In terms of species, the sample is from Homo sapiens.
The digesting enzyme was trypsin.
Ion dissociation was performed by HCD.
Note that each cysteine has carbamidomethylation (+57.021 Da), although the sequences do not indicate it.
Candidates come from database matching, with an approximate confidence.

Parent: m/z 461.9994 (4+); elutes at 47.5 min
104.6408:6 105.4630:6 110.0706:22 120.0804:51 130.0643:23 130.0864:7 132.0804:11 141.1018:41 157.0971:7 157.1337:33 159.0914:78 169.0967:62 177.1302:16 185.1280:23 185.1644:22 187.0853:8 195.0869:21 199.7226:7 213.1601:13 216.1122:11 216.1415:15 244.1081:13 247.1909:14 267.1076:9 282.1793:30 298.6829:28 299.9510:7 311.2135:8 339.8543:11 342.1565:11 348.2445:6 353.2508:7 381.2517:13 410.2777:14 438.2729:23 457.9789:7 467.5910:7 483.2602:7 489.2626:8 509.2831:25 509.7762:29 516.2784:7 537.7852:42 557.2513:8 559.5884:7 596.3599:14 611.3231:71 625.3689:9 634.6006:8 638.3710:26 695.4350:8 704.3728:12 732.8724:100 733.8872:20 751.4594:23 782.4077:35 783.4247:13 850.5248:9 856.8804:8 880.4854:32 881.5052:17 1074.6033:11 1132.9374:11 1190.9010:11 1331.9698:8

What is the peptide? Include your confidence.
PALVGWFGHELSTRFK 99%

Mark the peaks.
{"638.37": "y5", "751.46": "y6", "880.49": "y7", "509.28": "y8^2+", "339.85": "y8^3+", "537.79": "y9^2+", "611.32": "y10^2+", "704.37": "y11^2+", "732.87": "y12^2+", "782.41": "y13^2+", "169.10": "b2", "282.18": "b3", "381.25": "b4", "438.27": "b5", "483.26": "b9^2+", "130.09": "y1-17", "141.10": "a2", "410.28": "a5", "157.10": "internal VG", "157.13": "internal AL-28", "185.13": "internal AL", "185.16": "internal LV-28", "195.09": "internal GH", "213.16": "internal LV", "216.11": "internal GW-28", "244.11": "internal GW", "267.11": "internal HE", "342.16": "internal FGH", "110.07": "Imm-H", "120.08": "Imm-F", "159.09": "Imm-W"}

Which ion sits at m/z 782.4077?
At m/z 782.4077 the ion is y13^2+, which denotes the last 13 residues (VGWFGHELSTRFK), charge 2+.

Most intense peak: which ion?
The signal at m/z 732.8724 is annotated y12^2+: the last 12 residues (GWFGHELSTRFK), charge 2+.

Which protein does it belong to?
Kynureninase (KYNU, Q16719), residues 300 to 315.